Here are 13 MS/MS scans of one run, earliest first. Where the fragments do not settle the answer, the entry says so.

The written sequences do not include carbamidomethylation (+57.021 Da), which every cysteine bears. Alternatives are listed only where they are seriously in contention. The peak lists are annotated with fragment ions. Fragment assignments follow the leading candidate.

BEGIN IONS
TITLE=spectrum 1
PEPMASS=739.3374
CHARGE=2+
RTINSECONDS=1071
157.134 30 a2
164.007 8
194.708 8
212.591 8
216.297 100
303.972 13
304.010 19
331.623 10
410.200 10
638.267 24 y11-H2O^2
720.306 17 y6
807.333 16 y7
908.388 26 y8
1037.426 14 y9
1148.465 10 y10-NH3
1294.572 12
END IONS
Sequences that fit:
1) AIQQETSGEEEEK - good
Theoretical neutral mass: 1476.6580 Da
Mass error: +1.5 ppm

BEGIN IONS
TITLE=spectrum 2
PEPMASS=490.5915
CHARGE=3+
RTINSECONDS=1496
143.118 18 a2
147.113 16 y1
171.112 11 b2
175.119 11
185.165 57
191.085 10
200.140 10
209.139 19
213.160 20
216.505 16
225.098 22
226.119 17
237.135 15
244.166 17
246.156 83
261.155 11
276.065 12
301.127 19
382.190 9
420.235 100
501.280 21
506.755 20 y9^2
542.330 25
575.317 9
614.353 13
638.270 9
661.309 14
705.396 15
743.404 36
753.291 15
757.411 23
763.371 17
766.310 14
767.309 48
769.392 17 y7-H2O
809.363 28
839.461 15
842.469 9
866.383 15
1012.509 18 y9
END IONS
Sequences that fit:
1) IGSSLPQDNDAPKK - tentative

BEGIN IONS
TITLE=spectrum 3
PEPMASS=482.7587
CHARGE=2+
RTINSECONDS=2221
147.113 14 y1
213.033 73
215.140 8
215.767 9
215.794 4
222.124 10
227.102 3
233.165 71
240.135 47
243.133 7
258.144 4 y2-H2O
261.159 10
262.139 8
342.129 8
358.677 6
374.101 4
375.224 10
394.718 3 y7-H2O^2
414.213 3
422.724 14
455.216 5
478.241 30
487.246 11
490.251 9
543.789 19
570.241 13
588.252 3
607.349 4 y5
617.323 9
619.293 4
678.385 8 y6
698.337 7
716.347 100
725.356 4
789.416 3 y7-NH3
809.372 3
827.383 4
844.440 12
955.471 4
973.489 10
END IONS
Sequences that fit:
1) ASQAALFEK - good
Theoretical neutral mass: 963.5025 Da
Mass error: +0.3 ppm

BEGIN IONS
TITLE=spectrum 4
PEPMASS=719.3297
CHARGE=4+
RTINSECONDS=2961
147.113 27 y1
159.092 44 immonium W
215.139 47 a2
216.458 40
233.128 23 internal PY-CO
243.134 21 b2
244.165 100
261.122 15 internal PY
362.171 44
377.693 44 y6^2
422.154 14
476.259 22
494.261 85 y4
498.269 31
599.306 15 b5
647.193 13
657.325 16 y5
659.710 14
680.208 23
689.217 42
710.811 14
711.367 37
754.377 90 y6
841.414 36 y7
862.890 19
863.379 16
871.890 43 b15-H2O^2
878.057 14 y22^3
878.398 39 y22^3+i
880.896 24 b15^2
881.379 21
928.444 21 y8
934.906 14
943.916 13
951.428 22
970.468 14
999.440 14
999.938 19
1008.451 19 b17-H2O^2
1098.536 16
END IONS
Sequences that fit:
1) EIIQDGREEEHHESAWSSPYPYSK - good
Theoretical neutral mass: 2873.2893 Da
Mass error: +0.1 ppm

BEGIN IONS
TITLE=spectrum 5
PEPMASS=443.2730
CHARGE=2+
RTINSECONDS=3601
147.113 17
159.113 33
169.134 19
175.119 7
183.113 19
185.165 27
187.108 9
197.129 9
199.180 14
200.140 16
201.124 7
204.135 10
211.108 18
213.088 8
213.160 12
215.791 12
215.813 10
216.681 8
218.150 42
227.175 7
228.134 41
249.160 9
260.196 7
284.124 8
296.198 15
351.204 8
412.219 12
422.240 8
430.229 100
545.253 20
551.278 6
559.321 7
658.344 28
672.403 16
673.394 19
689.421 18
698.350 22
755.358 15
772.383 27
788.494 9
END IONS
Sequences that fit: unassigned

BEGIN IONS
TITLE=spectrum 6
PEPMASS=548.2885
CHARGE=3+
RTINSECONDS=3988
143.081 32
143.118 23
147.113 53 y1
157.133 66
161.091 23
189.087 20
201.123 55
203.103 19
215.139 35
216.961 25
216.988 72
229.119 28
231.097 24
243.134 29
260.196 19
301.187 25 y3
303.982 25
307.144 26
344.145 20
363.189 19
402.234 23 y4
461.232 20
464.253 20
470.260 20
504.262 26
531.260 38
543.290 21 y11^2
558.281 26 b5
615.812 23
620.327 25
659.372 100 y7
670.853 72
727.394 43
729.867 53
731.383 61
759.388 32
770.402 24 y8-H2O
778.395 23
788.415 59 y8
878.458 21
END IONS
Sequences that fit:
1) VDIETPSLEGTVTGPK - good
Theoretical neutral mass: 1641.8461 Da
Mass error: -1.5 ppm

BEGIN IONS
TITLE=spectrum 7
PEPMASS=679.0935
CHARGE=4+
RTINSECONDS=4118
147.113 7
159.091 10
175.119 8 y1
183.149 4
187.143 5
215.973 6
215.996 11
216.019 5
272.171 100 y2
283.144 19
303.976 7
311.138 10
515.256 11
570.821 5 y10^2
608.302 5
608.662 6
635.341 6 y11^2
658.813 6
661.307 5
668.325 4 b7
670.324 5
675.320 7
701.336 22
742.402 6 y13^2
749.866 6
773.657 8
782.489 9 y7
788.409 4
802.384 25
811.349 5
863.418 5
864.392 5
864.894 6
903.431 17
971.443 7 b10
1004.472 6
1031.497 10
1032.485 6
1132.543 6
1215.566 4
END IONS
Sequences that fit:
1) SGISHSVTSDMQTIEQETPITAKPR - good
Theoretical neutral mass: 2712.3389 Da
Mass error: +2.2 ppm
Looks chimeric with: YFLNHIDQTTTWQDPR, 3+, precursor 678.99. Ions: b2 311.138, y4 515.256, b5 675.320, y5 701.336, b6 788.409, y6 802.384, b7 903.431, y8 1004.472, b8 1031.497, b9 1132.543

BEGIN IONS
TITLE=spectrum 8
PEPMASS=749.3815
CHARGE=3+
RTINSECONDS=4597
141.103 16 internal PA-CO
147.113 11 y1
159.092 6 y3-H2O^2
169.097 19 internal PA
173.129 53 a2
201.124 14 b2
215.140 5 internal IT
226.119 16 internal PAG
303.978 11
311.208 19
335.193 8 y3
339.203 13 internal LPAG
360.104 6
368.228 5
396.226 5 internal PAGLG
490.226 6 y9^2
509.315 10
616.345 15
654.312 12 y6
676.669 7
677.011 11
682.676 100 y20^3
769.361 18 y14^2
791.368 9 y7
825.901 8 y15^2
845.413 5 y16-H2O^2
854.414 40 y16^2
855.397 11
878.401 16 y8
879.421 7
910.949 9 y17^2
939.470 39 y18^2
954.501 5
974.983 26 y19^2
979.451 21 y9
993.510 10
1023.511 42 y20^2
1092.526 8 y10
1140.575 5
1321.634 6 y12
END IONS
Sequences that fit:
1) SLPAGLGLSETQITSHGFDSTK - firm
Theoretical neutral mass: 2245.1226 Da
Mass error: +0.0 ppm

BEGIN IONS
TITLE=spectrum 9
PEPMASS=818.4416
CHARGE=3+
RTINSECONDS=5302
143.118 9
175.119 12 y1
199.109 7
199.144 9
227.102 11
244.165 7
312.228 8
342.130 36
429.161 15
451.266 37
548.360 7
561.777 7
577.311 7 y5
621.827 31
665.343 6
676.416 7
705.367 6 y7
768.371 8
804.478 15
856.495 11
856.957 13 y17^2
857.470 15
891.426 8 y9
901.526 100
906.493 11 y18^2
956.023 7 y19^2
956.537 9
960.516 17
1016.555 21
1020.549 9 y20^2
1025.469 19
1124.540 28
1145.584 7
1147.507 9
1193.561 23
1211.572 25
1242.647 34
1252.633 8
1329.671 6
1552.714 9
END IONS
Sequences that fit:
1) ATLQEVVGLRPDLAVDAGAPYAAR - good
Theoretical neutral mass: 2452.3074 Da
Mass error: -1.8 ppm
Looks chimeric with: GLTMLDHEQVSPEDPGAQFLIR, 3+, precursor 818.41. Ions: y5 676.416, b7 768.371, y7 804.478, y8 901.526, y9 1016.555, b9 1025.469, b10 1124.540, b11 1211.572, y11 1242.647, y12 1329.671

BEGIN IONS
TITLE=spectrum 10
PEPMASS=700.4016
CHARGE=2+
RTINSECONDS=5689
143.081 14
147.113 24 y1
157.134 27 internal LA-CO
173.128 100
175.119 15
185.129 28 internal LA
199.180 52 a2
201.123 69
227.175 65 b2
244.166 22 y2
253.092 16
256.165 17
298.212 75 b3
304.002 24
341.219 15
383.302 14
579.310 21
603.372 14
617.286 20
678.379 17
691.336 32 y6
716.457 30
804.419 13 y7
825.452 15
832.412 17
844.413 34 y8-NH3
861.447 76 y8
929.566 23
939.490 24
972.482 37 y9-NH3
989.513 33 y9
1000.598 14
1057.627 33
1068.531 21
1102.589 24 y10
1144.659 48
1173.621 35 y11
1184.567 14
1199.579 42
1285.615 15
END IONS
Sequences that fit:
1) LLALQGIANDFPK - firm
Theoretical neutral mass: 1398.7871 Da
Mass error: +1.1 ppm
Looks chimeric with: TVMENFVAFVDK, 2+, precursor 700.35. Ions: b2 201.123, y5 579.310, y6 678.379, y7 825.452, y8 939.490, y9 1068.531, y10 1199.579

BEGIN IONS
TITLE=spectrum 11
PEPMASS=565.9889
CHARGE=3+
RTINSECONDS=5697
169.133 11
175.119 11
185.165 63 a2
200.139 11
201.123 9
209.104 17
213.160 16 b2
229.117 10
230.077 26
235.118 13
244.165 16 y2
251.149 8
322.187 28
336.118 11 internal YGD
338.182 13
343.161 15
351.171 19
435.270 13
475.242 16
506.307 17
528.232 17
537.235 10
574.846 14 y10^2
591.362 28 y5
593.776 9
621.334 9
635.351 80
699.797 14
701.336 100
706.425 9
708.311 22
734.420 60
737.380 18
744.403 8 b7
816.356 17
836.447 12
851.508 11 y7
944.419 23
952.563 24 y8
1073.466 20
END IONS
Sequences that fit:
1) IVYGDPVTFLPHLPK - good
Theoretical neutral mass: 1694.9396 Da
Mass error: +3.1 ppm
Looks chimeric with: AHLLAEVIDNLEQDPEHYR, 4+, precursor 566.28. Ions: y1 175.119, b2 209.104, b3 322.187, y2 338.182, b4 435.270, y3 475.242, b5 506.307, b6 635.351, y5 701.336, b7 734.420, y7 944.419, y8 1073.466

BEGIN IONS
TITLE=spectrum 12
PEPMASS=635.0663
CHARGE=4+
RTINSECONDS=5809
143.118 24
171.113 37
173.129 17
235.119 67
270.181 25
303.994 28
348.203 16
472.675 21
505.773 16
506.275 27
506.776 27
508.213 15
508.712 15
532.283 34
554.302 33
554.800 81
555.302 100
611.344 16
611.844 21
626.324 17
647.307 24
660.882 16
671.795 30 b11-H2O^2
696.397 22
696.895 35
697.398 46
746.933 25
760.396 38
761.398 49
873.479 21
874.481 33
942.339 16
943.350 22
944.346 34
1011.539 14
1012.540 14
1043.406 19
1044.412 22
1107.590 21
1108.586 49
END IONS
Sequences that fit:
1) NLQHHDYSTYTFLDLNLDLSK - tentative

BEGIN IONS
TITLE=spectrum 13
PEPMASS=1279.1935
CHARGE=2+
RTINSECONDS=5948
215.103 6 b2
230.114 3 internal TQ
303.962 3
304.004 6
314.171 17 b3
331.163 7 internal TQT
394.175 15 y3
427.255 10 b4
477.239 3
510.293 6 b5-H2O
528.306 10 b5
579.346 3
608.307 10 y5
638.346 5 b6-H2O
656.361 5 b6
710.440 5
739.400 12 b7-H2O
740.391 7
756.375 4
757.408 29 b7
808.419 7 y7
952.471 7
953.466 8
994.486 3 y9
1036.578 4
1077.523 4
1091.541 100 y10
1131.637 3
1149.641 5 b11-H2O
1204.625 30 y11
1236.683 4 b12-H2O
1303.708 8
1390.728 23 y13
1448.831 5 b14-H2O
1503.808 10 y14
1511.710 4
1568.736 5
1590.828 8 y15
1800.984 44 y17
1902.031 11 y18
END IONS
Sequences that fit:
1) DVVLTQTPLSLSVIPGETVTISCK - firm
Theoretical neutral mass: 2556.3721 Da
Mass error: +0.2 ppm

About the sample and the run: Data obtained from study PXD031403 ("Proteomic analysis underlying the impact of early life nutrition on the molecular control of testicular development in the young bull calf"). Sample species: Bos taurus. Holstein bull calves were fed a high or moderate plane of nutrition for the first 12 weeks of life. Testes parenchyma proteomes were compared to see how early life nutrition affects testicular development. Conditions of this sample: material: testes parenchyma. The proteins underwent trypsin digestion. Spectra were recorded on Q Exactive using HCD fragmentation.